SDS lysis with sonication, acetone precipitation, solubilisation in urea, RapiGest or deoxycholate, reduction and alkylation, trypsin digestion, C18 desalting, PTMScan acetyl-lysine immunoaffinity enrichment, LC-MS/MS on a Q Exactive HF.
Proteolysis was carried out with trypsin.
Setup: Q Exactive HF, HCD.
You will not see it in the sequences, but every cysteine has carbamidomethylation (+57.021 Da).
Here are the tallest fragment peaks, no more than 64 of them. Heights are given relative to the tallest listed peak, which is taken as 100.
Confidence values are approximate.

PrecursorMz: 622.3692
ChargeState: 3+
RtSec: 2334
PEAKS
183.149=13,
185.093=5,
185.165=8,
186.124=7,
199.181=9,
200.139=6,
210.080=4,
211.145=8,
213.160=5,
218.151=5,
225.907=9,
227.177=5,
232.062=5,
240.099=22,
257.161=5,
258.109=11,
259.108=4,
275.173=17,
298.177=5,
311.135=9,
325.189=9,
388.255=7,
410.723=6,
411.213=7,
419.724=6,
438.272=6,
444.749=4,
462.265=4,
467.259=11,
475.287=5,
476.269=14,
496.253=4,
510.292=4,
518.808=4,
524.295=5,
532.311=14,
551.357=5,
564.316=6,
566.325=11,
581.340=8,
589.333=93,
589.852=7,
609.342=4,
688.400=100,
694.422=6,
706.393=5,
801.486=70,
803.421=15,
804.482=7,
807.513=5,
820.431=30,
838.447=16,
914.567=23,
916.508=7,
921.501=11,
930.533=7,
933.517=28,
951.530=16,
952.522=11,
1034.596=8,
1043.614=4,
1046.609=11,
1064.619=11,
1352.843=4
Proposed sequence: EQAGKPLNILIVGGSLGAK (firm, 99%)
PTMs: none
Formula: C83H145N23O25
Theoretical neutral mass: 1864.0782 Da
Error: +4.1 ppm
Share of listed intensity explained: 79%
Backbone bonds with an ion: 11 of 18
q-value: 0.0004
Precursor neutral mass: 1864.086 Da
Fragment ions: int PL-CO (183.149), int IV-CO (185.165), int GK (186.124), int IL-CO (199.181), y2-H2O+ (200.139), int PL (211.145), int IV (213.160), y2+ (218.151), int IL (227.177), b2-H2O+ (240.099), y3-H2O+ (257.161), b2+ (258.109), y3+ (275.173), b3-H2O+ (311.135), int PLN (325.189), y4+ (388.255), b8-H2O++ (410.723), b8-NH3++ (411.213), b8++ (419.724), int PLNI (438.272), b9-H2O++ (467.259), y5+ (475.287), b9++ (476.269), b5-H2O+ (496.253), b10-NH3++ (524.295), y6+ (532.311), int PLNIL (551.357), y7+ (589.333), y8+ (688.400), b7-H2O+ (706.393), y9+ (801.486), b8-H2O+ (820.431), b8+ (838.447), y10+ (914.567), b9-H2O+ (933.517), b9+ (951.530), b10-H2O+ (1046.609), b10+ (1064.619)